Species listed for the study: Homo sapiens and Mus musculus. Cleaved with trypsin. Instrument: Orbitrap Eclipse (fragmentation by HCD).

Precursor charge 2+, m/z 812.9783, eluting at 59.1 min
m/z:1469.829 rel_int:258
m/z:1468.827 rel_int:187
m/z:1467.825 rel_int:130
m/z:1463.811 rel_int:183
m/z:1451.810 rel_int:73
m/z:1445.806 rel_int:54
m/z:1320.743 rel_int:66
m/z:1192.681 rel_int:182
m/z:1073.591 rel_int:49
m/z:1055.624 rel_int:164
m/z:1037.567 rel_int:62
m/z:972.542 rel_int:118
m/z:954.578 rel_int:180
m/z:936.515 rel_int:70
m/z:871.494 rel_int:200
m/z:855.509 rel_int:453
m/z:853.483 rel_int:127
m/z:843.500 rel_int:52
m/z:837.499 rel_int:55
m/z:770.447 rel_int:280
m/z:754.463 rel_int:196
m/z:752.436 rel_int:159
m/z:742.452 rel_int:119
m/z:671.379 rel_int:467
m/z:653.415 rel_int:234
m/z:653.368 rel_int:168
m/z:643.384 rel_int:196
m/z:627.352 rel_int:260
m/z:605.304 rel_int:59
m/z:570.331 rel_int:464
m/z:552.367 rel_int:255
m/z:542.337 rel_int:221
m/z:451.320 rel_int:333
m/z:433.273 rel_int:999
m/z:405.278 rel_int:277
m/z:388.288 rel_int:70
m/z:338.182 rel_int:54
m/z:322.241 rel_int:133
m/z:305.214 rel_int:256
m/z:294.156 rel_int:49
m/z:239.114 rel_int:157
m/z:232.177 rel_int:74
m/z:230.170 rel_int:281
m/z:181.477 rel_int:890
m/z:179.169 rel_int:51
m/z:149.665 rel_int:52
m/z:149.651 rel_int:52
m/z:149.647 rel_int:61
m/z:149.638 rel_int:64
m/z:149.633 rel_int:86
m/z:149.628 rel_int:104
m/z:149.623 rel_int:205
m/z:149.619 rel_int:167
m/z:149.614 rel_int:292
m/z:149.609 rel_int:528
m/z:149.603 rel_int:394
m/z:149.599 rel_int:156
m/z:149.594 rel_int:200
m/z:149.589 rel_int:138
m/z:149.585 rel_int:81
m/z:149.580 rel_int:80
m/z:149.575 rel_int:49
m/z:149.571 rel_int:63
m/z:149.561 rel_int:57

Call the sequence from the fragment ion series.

Precursor at m/z 812.9783 and 2+, hence neutral mass 1623.942 Da.

Reading from the C-terminal end, the y series starts at water plus a proton (19.018):
y1 451.320: +432.302 = K(+304.21)
y2 552.367: +101.047 = T
y3 653.415: +101.048 = T
y4 754.463: +101.048 = T
y5 855.509: +101.046 = T
y6 954.578: +99.069 = V
y7 1055.624: +101.046 = T
y8 1192.681: +137.057 = H
Delta (MH+ - last y): 432.27 = Q with the terminal +304.21

The b series is read from the N-terminus and starts from a proton (1.007):
b1 433.273: +432.266 = Q with the terminal +304.21
b2 570.331: +137.058 = H
b3 671.379: +101.048 = T
b4 770.447: +99.068 = V
b5 871.494: +101.047 = T
b6 972.542: +101.048 = T
b7 1073.591: +101.049 = T
Taking water and the last b ion from MH+ leaves 533.35 = a gap that could be K(+304.21) + T

The matched peptide reads [TMTpro]-QHTVTTTTK[TMTpro] and has a calculated mass of 1623.944 Da.

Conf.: 0.99
Assigned peaks: y1 +K[TMTpro] 451.320, y2 +T 552.367, y3 +T 653.415, y4 +T 754.463, y5 +T 855.509, y6 +V 954.578, y7 +T 1055.624, y8 +H 1192.681, b1 +[TMTpro]-Q 433.273, b2 +H 570.331, b3 +T 671.379, b4 +V 770.447, b5 +T 871.494, b6 +T 972.542, b7 +T 1073.591, y5-H2O 837.499, b3-H2O 653.368, b4-H2O 752.436, b5-H2O 853.483, a1 405.278, a2 542.337, a3 643.384, a4 742.452, a5 843.500, internal HT 239.114, internal HTV 338.182, whole tag 305.214